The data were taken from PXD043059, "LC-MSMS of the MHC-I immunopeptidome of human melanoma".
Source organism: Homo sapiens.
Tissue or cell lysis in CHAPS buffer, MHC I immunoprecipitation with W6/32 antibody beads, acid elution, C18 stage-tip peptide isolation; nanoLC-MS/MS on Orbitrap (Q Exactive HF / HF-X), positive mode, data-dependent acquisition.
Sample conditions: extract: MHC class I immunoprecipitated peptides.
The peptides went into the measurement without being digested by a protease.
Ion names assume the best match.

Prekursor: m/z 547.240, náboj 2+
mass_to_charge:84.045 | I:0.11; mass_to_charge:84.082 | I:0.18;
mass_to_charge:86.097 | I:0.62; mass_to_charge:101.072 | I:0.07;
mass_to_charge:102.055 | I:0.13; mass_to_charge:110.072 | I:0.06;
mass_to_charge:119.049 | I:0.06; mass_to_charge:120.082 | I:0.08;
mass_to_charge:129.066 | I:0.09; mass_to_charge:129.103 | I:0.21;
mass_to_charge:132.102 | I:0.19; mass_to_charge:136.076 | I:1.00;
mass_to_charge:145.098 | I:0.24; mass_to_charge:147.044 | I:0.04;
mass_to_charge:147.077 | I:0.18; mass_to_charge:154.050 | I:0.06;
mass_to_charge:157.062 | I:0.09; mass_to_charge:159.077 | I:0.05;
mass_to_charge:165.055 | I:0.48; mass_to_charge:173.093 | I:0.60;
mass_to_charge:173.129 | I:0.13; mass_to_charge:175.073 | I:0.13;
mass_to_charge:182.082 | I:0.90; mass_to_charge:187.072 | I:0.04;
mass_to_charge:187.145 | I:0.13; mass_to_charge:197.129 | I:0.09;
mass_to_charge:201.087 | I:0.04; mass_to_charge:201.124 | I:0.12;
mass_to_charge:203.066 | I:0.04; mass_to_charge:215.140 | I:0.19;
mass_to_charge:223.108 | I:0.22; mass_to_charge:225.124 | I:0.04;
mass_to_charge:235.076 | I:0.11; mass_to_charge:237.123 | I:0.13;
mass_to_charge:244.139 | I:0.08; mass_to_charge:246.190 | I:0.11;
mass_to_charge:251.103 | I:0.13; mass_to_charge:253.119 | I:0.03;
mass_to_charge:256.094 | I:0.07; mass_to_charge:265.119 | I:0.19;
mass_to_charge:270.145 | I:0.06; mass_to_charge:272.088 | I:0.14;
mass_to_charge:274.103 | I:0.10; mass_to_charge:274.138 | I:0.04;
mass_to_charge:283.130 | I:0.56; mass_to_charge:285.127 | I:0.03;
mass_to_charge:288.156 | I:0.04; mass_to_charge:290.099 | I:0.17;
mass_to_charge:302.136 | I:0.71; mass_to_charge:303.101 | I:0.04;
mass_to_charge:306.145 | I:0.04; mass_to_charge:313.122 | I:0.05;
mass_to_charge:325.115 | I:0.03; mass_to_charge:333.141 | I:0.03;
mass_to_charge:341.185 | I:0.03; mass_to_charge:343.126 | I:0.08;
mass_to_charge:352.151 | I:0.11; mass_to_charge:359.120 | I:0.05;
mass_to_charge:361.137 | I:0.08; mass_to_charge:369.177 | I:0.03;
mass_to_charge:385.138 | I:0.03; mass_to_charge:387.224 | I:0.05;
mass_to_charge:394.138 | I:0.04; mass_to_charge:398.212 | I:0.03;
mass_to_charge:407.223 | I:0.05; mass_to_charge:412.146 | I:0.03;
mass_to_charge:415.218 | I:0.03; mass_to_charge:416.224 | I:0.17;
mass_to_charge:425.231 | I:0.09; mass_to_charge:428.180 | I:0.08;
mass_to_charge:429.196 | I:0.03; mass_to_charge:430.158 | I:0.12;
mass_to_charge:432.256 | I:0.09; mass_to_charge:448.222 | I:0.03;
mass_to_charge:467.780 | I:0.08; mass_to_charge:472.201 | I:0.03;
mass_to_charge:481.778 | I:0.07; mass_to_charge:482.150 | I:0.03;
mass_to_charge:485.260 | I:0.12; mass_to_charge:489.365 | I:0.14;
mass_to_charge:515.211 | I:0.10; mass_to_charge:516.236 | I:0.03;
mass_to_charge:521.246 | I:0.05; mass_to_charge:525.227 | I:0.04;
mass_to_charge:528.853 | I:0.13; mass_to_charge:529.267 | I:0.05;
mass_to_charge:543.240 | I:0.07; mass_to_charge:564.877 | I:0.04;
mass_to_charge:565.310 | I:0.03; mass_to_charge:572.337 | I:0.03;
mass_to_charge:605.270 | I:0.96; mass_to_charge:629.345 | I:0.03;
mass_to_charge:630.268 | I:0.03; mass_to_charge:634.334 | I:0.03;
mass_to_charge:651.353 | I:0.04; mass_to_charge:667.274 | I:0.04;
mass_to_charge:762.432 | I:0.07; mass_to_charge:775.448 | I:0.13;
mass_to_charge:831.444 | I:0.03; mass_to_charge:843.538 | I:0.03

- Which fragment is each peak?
  86.10 imm. L/I; 136.08 imm. Y; 147.08 a2; 157.06 b2-H2O; 175.07 b2; 182.08 y1; 256.09 internal-SDA-H2O; 265.12 y2-H2O; 270.15 internal-SIS-H2O; 272.09 b3-H2O; 274.10 internal-SDA; 283.13 y2; 288.16 internal-SIS; 290.10 b3; 333.14 a4; 343.13 b4-H2O; 352.15 internal-SYT; 361.14 b4; 428.18 y3-H2O; 430.16 b5-H2O; 515.21 y4-H2O; 543.24 b6-H2O

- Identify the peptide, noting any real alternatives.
    SSDASISYTY (confidence 99%)

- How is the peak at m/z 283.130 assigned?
  That peak, m/z 283.130, is y2: the last 2 residues (TY), charge 1+.